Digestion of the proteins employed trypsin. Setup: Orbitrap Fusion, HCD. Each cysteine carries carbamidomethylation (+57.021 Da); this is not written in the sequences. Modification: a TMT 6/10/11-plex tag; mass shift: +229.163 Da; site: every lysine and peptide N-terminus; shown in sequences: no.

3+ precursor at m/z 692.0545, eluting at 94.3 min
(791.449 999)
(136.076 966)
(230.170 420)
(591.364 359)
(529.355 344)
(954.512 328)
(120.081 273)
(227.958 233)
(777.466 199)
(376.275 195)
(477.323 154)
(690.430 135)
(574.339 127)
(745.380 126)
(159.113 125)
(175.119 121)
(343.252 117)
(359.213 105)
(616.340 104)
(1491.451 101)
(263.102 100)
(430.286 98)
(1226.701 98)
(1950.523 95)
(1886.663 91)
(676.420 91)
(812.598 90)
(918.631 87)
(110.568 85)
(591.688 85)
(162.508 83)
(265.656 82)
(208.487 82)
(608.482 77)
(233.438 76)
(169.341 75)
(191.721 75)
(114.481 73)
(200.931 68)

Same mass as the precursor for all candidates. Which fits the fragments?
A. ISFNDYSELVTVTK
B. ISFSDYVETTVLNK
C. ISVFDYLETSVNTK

Answer: C

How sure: secure
Fragment ions: F immonium = 120.08, Y immonium = 136.08, intact tag = 230.17, internal FD = 263.10, b1 = 343.25, y1 = 376.28, b2 = 430.29, y2 = 477.32, b3 = 529.36, y3-NH3 = 574.34, y3 = 591.36, b4 = 676.42, y4 = 690.43, y5 = 777.47, b5 = 791.45, b6 = 954.51